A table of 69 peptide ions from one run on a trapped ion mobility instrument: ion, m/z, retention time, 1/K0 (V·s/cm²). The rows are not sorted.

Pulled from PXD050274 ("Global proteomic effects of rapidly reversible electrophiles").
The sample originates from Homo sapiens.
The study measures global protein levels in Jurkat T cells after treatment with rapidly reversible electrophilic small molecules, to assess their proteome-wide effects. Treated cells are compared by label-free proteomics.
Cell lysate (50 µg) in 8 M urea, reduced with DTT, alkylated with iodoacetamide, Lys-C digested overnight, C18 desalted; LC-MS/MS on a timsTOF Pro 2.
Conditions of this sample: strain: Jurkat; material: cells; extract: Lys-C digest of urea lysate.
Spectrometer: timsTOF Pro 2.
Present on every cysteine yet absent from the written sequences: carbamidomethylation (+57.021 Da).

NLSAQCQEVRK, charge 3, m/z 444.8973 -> 1/K0 0.733, RT 15.3 min
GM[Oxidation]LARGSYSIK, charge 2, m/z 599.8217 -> 1/K0 0.948, RT 19.4 min
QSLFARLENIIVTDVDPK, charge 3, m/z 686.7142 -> 1/K0 0.931, RT 49.4 min
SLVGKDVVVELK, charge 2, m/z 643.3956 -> 1/K0 1.002, RT 29.5 min
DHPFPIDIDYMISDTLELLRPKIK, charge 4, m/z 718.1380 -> 1/K0 0.931, RT 56.1 min
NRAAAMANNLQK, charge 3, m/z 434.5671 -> 1/K0 0.782, RT 17.0 min
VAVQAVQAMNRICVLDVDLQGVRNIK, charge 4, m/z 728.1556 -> 1/K0 0.980, RT 40.1 min
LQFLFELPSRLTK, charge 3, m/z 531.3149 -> 1/K0 0.835, RT 42.8 min
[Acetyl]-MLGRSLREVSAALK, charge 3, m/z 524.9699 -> 1/K0 0.813, RT 39.1 min
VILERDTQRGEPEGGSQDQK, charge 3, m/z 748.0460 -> 1/K0 0.918, RT 17.1 min
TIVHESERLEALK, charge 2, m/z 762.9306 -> 1/K0 1.055, RT 22.9 min
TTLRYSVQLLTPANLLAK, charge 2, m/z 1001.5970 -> 1/K0 1.198, RT 41.2 min
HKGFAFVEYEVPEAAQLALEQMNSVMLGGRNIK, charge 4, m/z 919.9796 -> 1/K0 1.152, RT 50.2 min
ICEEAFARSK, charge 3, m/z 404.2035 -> 1/K0 0.708, RT 19.6 min
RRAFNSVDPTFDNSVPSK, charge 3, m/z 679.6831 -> 1/K0 0.865, RT 24.6 min
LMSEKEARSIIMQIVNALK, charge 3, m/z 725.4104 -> 1/K0 0.914, RT 51.3 min
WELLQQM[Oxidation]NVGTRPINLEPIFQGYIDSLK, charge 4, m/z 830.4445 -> 1/K0 1.038, RT 50.5 min
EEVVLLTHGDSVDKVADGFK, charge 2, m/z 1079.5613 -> 1/K0 1.248, RT 32.4 min
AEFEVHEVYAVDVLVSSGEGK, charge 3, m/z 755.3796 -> 1/K0 1.004, RT 56.0 min
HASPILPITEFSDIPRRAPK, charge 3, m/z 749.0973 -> 1/K0 1.016, RT 33.0 min
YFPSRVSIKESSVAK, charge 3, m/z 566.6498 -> 1/K0 0.854, RT 23.3 min
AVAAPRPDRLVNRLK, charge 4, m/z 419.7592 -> 1/K0 0.722, RT 23.5 min
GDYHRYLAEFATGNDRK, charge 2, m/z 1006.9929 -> 1/K0 1.167, RT 27.5 min
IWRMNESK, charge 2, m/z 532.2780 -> 1/K0 0.876, RT 20.1 min
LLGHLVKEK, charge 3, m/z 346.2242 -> 1/K0 0.714, RT 18.4 min
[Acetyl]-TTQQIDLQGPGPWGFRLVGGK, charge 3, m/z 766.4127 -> 1/K0 0.945, RT 44.1 min
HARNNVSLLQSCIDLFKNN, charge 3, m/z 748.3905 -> 1/K0 0.919, RT 35.6 min
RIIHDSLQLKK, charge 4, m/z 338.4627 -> 1/K0 0.718, RT 17.8 min
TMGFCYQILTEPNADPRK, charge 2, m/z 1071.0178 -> 1/K0 1.247, RT 35.5 min
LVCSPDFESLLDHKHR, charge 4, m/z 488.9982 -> 1/K0 0.805, RT 31.3 min
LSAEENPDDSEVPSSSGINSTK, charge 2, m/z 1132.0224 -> 1/K0 1.180, RT 24.2 min
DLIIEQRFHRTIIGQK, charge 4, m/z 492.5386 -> 1/K0 0.793, RT 29.1 min
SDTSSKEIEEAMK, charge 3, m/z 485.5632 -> 1/K0 0.792, RT 21.8 min
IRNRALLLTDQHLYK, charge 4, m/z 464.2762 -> 1/K0 0.808, RT 24.9 min
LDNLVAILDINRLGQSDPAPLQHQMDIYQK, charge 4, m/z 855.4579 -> 1/K0 1.024, RT 44.2 min
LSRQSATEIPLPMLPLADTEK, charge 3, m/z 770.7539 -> 1/K0 0.935, RT 41.3 min
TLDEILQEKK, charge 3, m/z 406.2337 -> 1/K0 0.708, RT 26.4 min
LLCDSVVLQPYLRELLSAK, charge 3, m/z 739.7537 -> 1/K0 0.958, RT 47.9 min
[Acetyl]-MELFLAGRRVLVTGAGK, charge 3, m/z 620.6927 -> 1/K0 0.893, RT 45.2 min
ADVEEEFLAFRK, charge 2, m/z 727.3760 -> 1/K0 1.022, RT 35.0 min
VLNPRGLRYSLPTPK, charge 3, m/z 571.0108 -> 1/K0 0.907, RT 28.5 min
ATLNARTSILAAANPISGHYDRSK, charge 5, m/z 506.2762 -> 1/K0 0.818, RT 29.1 min
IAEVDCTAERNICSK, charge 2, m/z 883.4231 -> 1/K0 1.143, RT 21.5 min
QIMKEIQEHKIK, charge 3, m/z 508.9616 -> 1/K0 0.814, RT 19.6 min
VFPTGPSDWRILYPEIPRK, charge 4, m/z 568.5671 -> 1/K0 0.854, RT 39.1 min
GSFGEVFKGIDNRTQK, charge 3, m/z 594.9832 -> 1/K0 0.882, RT 28.3 min
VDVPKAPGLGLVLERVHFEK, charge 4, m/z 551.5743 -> 1/K0 0.820, RT 38.0 min
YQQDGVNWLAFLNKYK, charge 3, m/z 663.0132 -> 1/K0 0.946, RT 43.9 min
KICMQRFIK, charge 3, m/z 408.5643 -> 1/K0 0.718, RT 23.1 min
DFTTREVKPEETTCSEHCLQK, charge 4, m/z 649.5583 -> 1/K0 0.924, RT 20.9 min
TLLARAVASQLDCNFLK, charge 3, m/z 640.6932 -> 1/K0 0.918, RT 39.3 min
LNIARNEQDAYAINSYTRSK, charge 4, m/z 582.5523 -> 1/K0 0.888, RT 26.2 min
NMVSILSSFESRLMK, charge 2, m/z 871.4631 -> 1/K0 1.177, RT 47.7 min
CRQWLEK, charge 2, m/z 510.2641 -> 1/K0 0.858, RT 19.2 min
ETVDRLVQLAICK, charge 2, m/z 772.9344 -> 1/K0 1.122, RT 41.2 min
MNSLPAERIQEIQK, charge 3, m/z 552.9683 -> 1/K0 0.860, RT 26.3 min
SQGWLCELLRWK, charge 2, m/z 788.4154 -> 1/K0 1.083, RT 44.9 min
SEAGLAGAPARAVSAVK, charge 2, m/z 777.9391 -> 1/K0 1.070, RT 25.3 min
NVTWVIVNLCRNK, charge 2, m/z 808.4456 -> 1/K0 1.103, RT 37.4 min
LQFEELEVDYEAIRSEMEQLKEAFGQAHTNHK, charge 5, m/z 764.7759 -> 1/K0 0.967, RT 50.0 min
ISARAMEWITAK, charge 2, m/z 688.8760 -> 1/K0 0.993, RT 31.0 min
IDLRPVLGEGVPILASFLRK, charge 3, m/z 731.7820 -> 1/K0 1.084, RT 50.4 min
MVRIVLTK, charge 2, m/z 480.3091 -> 1/K0 0.848, RT 25.4 min
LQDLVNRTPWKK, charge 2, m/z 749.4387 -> 1/K0 1.037, RT 24.7 min
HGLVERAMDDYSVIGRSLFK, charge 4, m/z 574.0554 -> 1/K0 0.876, RT 38.5 min
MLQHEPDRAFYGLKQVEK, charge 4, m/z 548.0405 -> 1/K0 0.849, RT 25.2 min
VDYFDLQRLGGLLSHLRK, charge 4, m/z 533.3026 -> 1/K0 0.786, RT 43.4 min
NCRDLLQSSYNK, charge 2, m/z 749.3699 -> 1/K0 1.007, RT 21.8 min
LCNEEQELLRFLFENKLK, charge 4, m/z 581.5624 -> 1/K0 0.808, RT 44.8 min